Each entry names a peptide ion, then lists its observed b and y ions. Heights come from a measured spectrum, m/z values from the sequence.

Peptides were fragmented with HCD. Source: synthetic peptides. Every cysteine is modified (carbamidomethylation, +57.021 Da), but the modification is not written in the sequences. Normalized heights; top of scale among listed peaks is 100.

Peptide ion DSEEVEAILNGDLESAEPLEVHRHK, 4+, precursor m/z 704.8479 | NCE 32
```
147.113 (50) y(1)
203.066 (12) b(2)
332.109 (20) b(3)
339.198 (9) y(8)^3
440.273 (19) y(3)
461.151 (45) b(4)
508.293 (76) y(8)^2
560.220 (29) b(5)
572.815 (13) y(9)^2
577.332 (23) y(4)
651.849 (96) y(11)^2
676.400 (24) y(5)
689.262 (29) b(6)
716.371 (100) y(12)^2
760.300 (59) b(7)
772.913 (44) y(13)^2
830.426 (46) y(14)^2
858.937 (75) y(15)^2
873.384 (28) b(8)
915.958 (93) y(16)^2
972.500 (42) y(17)^2
986.468 (13) b(9)
1015.580 (78) y(8)
1064.561 (13) y(19)^2
1302.691 (17) y(11)
```

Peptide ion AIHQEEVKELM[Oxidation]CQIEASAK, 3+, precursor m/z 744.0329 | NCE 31
```
147.113 (52) y(1)
185.128 (9) b(2)
218.150 (30) y(2)
305.182 (43) y(3)
322.187 (100) b(3)
376.219 (49) y(4)
450.246 (24) b(4)
453.721 (2) y(8)^2
505.262 (36) y(5)
527.239 (3) y(9)^2
532.772 (12) b(9)^2
579.289 (22) b(5)
583.781 (3) y(10)^2
589.314 (4) b(10)^2
618.346 (28) y(6)
662.832 (8) b(11)^2
708.331 (40) b(6)
712.350 (76) y(12)^2
742.847 (3) b(12)^2
746.404 (22) y(7)
761.884 (20) y(13)^2
806.877 (14) b(13)^2
807.400 (45) b(7)
826.405 (7) y(14)^2
863.419 (14) b(14)^2
890.926 (38) y(15)^2
906.435 (61) y(8)
927.940 (11) b(15)^2
935.495 (9) b(8)
954.956 (49) y(16)^2
1023.485 (24) y(17)^2
1053.470 (21) y(9)
1064.537 (4) b(9)
1166.554 (13) y(10)
1295.597 (10) y(11)
```

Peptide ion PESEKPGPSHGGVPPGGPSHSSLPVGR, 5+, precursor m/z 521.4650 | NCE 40
```
175.119 (25) y(1)
214.634 (11) y(4)^2
227.103 (39) b(2)
232.140 (13) y(2)
314.135 (18) b(3)
331.209 (8) y(3)
349.502 (11) b(10)^3
368.509 (14) b(11)^3
387.516 (25) b(12)^3
416.555 (12) y(13)^3
426.738 (14) y(8)^2
428.262 (83) y(4)
443.177 (15) b(4)
448.905 (9) y(14)^3
470.254 (5) y(9)^2
504.248 (7) b(16)^3
518.780 (12) y(10)^2
523.749 (12) b(10)^2
541.346 (8) y(5)
547.291 (20) y(11)^2
552.259 (10) b(11)^2
571.272 (16) b(5)
575.802 (40) y(12)^2
580.770 (49) b(12)^2
624.328 (100) y(13)^2
628.378 (39) y(6)
630.303 (28) b(20)^3
630.304 (28) b(13)^2
659.313 (6) b(21)^3
672.855 (23) y(14)^2
715.410 (67) y(7)
852.469 (19) y(8)
939.501 (10) y(9)
1150.596 (8) y(12)
1247.649 (4) y(13)
```

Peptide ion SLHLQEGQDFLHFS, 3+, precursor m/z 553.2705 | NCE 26
```
106.050 (3) y(1)
201.123 (4) b(2)
253.118 (11) y(2)
290.166 (7) b(5)^2
325.668 (13) y(5)^2
338.182 (30) b(3)
354.687 (15) b(6)^2
383.198 (29) b(7)^2
390.177 (53) y(3)
447.227 (14) b(8)^2
451.266 (24) b(4)
475.722 (2) y(8)^2
503.261 (50) y(4)
504.741 (11) b(9)^2
540.243 (1) y(9)^2
579.325 (48) b(5)
650.330 (40) y(5)
703.347 (5) b(12)^2
708.367 (42) b(6)
729.344 (3) y(12)^2
765.357 (100) y(6)
776.881 (1) b(13)^2
785.886 (1) y(13)^2
893.415 (14) y(7)
893.448 (14) b(8)
950.437 (9) y(8)
1008.474 (12) b(9)
1079.479 (2) y(9)
1155.543 (2) b(10)
1268.627 (2) b(11)
```

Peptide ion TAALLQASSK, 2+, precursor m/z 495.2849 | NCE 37
```
147.113 (31) y(1)
173.092 (100) b(2)
234.145 (13) y(2)
244.129 (54) b(3)
321.177 (30) y(3)
392.214 (40) y(4)
520.273 (33) y(5)
633.357 (56) y(6)
746.441 (29) y(7)
817.478 (41) y(8)
888.515 (5) y(9)
```

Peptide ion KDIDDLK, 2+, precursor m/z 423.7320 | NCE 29
```
147.113 (58) y(1)
244.129 (10) b(2)
260.197 (100) y(2)
357.213 (10) b(3)
375.224 (13) y(3)
472.240 (12) b(4)
490.251 (13) y(4)
587.267 (43) b(5)
603.335 (25) y(5)
700.351 (7) b(6)
718.362 (64) y(6)
```

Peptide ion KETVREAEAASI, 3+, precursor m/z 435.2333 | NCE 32
```
132.102 (100) y(1)
219.134 (65) y(2)
258.145 (4) b(2)
307.685 (1) b(5)^2
359.193 (1) b(3)
372.206 (2) b(6)^2
407.725 (11) b(7)^2
472.246 (39) b(8)^2
473.254 (4) y(9)^2
490.251 (4) y(5)
507.764 (90) b(9)^2
543.283 (47) b(10)^2
586.799 (15) b(11)^2
588.299 (1) y(11)^2
614.362 (2) b(5)
743.405 (1) b(6)
814.442 (4) b(7)
846.432 (1) y(8)
943.484 (9) b(8)
945.500 (1) y(9)
1014.521 (12) b(9)
1085.559 (6) b(10)
```

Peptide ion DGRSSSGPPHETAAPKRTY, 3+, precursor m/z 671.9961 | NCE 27
```
324.141 (2) b(7)^2
329.157 (6) b(3)
332.692 (2) y(5)^2
372.667 (14) b(8)^2
421.194 (18) b(9)^2
439.230 (3) y(3)
454.253 (7) y(8)^2
489.723 (71) b(10)^2
518.775 (9) y(9)^2
554.244 (100) b(11)^2
590.253 (5) b(6)
604.768 (56) b(12)^2
635.831 (5) y(11)^2
640.287 (54) b(13)^2
647.274 (30) b(7)
664.378 (60) y(5)
675.805 (72) b(14)^2
684.357 (11) y(12)^2
712.868 (5) y(13)^2
735.415 (34) y(6)
744.327 (6) b(8)
799.900 (3) y(15)^2
806.452 (33) y(7)
843.416 (7) y(16)^2
907.500 (48) y(8)
978.439 (6) b(10)
1036.542 (30) y(9)
1173.601 (5) y(10)
1270.654 (5) y(11)
```

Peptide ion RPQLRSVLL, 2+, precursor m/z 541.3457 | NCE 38
```
132.102 (18) y(1)
245.186 (23) y(2)
254.161 (8) b(2)
326.206 (30) b(5)^2
369.722 (23) b(6)^2
382.220 (10) b(3)
419.256 (14) b(7)^2
463.295 (10) y(8)^2
475.798 (27) b(8)^2
495.304 (18) b(4)
587.388 (8) y(5)
651.405 (2) b(5)
700.472 (11) y(6)
828.530 (18) y(7)
837.505 (2) b(7)
925.583 (100) y(8)
```

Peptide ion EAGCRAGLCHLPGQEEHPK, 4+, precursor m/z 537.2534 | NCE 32
```
147.113 (19) y(1)
191.116 (4) y(3)^2
201.087 (10) b(2)
244.166 (81) y(2)
258.108 (4) b(3)
320.158 (4) y(5)^2
381.224 (16) y(3)
384.188 (5) y(6)^2
391.200 (4) y(10)^3
461.225 (100) y(8)^2
482.238 (3) y(12)^3
501.245 (5) y(13)^3
510.267 (40) y(4)
517.767 (14) y(9)^2
556.740 (20) b(10)^2
576.958 (4) y(15)^3
586.296 (14) y(10)^2
613.282 (9) b(11)^2
630.302 (8) y(16)^3
639.310 (65) y(5)
649.309 (46) y(17)^3
666.312 (15) y(11)^2
667.300 (22) b(18)^3
672.988 (17) y(18)^3
690.319 (28) b(13)^2
751.364 (10) y(13)^2
767.368 (8) y(6)
824.390 (18) y(7)
921.442 (74) y(8)
975.414 (5) b(9)
1034.526 (4) y(9)
```

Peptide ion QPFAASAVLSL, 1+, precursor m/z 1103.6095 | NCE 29
```
226.119 (10) b(2)
373.187 (17) b(3)
515.261 (33) b(5)
602.293 (19) b(6)
673.330 (65) b(7)
772.399 (100) b(8)
885.483 (56) b(9)
972.515 (12) b(10)
```

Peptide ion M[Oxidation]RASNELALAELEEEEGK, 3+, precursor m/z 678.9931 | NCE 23
```
147.113 (3) y(1)
204.134 (23) y(2)
333.177 (14) y(3)
353.153 (14) b(6)^2
409.695 (41) b(7)^2
417.198 (1) y(7)^2
445.213 (99) b(8)^2
462.213 (17) b(4)
462.219 (17) y(4)
481.719 (2) y(8)^2
501.755 (77) b(9)^2
517.238 (7) y(9)^2
537.274 (62) b(10)^2
573.780 (23) y(10)^2
576.256 (2) b(5)
591.262 (28) y(5)
601.795 (63) b(11)^2
609.298 (8) y(11)^2
658.337 (16) b(12)^2
705.298 (42) b(6)
720.305 (71) y(6)
722.859 (11) b(13)^2
787.380 (7) b(14)^2
787.383 (7) y(14)^2
818.383 (20) b(7)
833.389 (64) y(7)
851.901 (7) b(15)^2
889.420 (100) b(8)
916.423 (5) b(16)^2
944.933 (5) b(17)^2
962.431 (80) y(8)
1002.504 (26) b(9)
1033.468 (80) y(9)
1073.541 (9) b(10)
1146.552 (27) y(10)
1202.583 (11) b(11)
1217.590 (17) y(11)
```